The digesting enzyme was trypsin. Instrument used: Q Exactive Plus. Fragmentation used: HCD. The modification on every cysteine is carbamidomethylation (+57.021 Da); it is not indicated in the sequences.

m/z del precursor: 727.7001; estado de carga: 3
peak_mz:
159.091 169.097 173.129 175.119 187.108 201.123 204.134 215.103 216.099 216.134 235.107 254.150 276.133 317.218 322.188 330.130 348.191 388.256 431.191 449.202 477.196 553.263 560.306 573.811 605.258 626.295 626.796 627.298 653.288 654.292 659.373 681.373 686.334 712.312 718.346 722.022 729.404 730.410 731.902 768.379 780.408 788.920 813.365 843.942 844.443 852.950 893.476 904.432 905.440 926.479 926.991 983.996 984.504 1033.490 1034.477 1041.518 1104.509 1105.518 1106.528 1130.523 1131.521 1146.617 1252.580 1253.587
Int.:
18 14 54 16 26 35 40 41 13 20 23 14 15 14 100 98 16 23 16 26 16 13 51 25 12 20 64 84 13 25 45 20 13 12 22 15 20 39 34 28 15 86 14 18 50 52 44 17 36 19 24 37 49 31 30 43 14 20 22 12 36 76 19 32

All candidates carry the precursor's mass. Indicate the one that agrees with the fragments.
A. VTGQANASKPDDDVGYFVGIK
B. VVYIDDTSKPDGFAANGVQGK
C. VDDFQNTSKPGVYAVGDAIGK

C, peptide VDDFQNTSKPGVYAVGDAIGK.

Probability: 99%
Fragment assignments: [(204.134, "y2"), (317.218, "y3"), (388.256, "y4"), (560.306, "y6"), (659.373, "y7"), (730.410, "y8"), (893.476, "y9"), (1146.617, "y12"), (573.811, "y12^2+"), (681.373, "y14^2+"), (731.902, "y15^2+"), (788.920, "y16^2+"), (852.950, "y17^2+"), (926.479, "y18^2+"), (983.996, "y19^2+"), (1041.518, "y20^2+"), (215.103, "b2"), (330.130, "b3"), (477.196, "b4"), (605.258, "b5"), (780.408, "y16-NH3^2+"), (843.942, "y17-H2O^2+"), (844.443, "y17-NH3^2+"), (187.108, "a2"), (449.202, "a4"), (722.022, "prec-NH3^3+"), (216.099, "int(NT)"), (216.134, "int(SK)"), (235.107, "int(YA)"), (254.150, "int(PGV)"), (276.133, "int(FQ)"), (431.191, "int(QNTS)"), (984.504, "y19^2+ isotope")]